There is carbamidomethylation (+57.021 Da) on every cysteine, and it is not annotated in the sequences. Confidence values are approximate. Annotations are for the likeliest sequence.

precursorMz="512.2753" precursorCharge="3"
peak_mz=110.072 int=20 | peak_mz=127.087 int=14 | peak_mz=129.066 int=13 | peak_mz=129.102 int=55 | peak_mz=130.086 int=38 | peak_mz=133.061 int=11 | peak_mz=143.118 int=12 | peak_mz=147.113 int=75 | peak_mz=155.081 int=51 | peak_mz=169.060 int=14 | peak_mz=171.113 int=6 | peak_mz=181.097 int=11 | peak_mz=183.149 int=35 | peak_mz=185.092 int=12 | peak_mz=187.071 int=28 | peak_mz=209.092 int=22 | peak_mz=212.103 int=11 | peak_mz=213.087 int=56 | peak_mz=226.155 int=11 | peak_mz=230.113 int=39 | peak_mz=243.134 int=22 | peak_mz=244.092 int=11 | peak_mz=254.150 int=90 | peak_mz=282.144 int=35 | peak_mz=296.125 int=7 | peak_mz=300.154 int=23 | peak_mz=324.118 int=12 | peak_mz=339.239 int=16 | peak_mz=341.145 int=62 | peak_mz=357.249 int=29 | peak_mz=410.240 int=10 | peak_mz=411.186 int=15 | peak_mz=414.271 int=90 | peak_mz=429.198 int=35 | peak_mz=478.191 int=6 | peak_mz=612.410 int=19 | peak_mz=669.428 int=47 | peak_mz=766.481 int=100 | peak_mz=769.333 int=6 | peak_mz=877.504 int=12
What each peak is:
m/z 147.113: y1
m/z 357.249: y3
m/z 414.271: y4
m/z 612.410: y6
m/z 669.428: y7
m/z 766.481: y8
m/z 187.071: b2
m/z 300.154: b3
m/z 429.198: b4
m/z 769.333: b7
m/z 129.102: y1-H2O
m/z 130.086: y1-NH3
m/z 339.239: y3-H2O
m/z 169.060: b2-H2O
m/z 282.144: b3-H2O
m/z 411.186: b4-H2O
m/z 127.087: int PG-CO
m/z 143.118: int GI-CO
m/z 155.081: int PG
m/z 171.113: int GI
m/z 185.092: int PD-CO
m/z 213.087: int PD
m/z 243.134: int IE
m/z 244.092: int DQ
m/z 254.150: int PGV
m/z 341.145: int PDQ
m/z 410.240: int PGVVG
Top candidate: EGIEPDQPGVVGPIK (confidence 0.99)
Elemental formula: C68H111N17O23 | Theoretical neutral mass: 1533.8039 Da | Explained intensity: 82% | From protein: Aconitate hydratase B (acnB, P36683) | Taxon: Escherichia coli

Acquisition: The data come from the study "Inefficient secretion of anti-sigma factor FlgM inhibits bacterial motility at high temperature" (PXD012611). Sample origin: Escherichia coli. Sample conditions: run type: fraction series; material: cells; pool: peptides of all growth temperatures (37°C and 42°C); extract: high pH reversed-phase peptide fraction. Protease used: trypsin. Instrument used: Q Exactive.